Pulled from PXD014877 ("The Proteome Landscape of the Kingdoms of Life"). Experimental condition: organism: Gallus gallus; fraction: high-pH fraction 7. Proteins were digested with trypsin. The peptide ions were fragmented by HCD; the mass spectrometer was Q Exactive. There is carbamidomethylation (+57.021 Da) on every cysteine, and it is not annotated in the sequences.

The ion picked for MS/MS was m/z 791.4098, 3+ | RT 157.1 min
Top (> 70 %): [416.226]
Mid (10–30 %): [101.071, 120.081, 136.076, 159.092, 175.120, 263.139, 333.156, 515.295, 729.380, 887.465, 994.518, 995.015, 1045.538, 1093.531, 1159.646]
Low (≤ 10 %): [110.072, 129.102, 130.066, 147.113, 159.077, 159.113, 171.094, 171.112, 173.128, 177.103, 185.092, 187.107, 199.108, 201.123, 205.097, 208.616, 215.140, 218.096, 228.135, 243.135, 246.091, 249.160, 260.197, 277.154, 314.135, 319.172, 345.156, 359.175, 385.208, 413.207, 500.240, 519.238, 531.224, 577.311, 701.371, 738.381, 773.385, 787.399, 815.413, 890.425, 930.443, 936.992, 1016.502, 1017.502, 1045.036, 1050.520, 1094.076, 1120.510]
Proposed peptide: VSPTDVSIYNHPDVQAELFIK, probability 90%
PTMs: none
Molecular formula: C108H166N26O34
Monoisotopic mass: 2371.2060 Da
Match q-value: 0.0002
Protein match: Nucleoporin 210 (NUP210, A0A8V1A6M1)
Location: 893-913
Protein's organism: Gallus gallus
Neutral mass: 2371.208 Da
Peak annotations:
101.071 → Imm-Q
110.072 → Imm-H
120.081 → Imm-F
129.102 → y1-H2O
136.076 → Imm-Y
147.113 → y1
159.113 → a2
187.107 → b2
260.197 → y2
314.135 → internal PTD
385.208 → b4
413.207 → internal PTDV
500.240 → b5
729.380 → y19+++
787.399 → y13++
887.465 → y15++
936.992 → y16++
994.518 → y17++
995.015 → y17++ 13C
1045.036 → y18++
1045.538 → y9-NH3
1159.646 → y10